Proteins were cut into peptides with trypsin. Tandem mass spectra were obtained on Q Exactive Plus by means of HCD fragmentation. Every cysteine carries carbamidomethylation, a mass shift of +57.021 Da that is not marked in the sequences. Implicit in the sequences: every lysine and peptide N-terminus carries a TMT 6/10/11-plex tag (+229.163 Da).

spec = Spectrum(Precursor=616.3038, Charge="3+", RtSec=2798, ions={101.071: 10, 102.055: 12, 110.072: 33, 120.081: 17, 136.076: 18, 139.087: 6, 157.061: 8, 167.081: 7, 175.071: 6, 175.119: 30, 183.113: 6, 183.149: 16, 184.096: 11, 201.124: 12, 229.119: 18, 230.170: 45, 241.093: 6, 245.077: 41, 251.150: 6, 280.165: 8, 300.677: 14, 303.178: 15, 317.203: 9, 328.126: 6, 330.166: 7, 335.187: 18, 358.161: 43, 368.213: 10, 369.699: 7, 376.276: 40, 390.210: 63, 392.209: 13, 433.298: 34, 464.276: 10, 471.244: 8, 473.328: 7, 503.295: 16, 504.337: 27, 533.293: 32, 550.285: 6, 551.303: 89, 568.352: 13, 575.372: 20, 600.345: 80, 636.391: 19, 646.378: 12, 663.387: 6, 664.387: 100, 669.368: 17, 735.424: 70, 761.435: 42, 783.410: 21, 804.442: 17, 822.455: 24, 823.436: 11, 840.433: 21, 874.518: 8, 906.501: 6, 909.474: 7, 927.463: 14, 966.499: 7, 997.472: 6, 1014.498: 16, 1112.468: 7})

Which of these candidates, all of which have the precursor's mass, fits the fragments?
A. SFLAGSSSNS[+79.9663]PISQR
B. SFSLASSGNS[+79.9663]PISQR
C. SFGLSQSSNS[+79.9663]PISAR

The answer is SFSLASSGNS[+79.9663]PISQR, option B.

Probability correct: 99%
Matched peaks: imm(Q) at 101.07 | imm(F) at 120.08 | int. SS-H2O at 157.06 | int. SS at 175.07 | y1 at 175.12 | int. SL-H2O at 183.11 | int. SL at 201.12 | tag ion at 230.17 | y5++ at 300.68 | y2 at 303.18 | b1 at 317.20 | y6-H3PO4++ at 335.19 | y3 at 390.21 | y7-H3PO4++ at 392.21 | b2 at 464.28 | y4 at 503.30 | b3-H2O at 533.29 | b3 at 551.30 | y5 at 600.35 | a4 at 636.39 | b4-H2O at 646.38 | b4 at 664.39 | y6-H3PO4 at 669.37 | b5 at 735.42 | y7-H3PO4 at 783.41 | b6-H2O at 804.44 | b6 at 822.46 | y8-H3PO4 at 840.43 | y9-H3PO4 at 927.46 | b8 at 966.50 | y10-H3PO4 at 1014.50 | y10 at 1112.47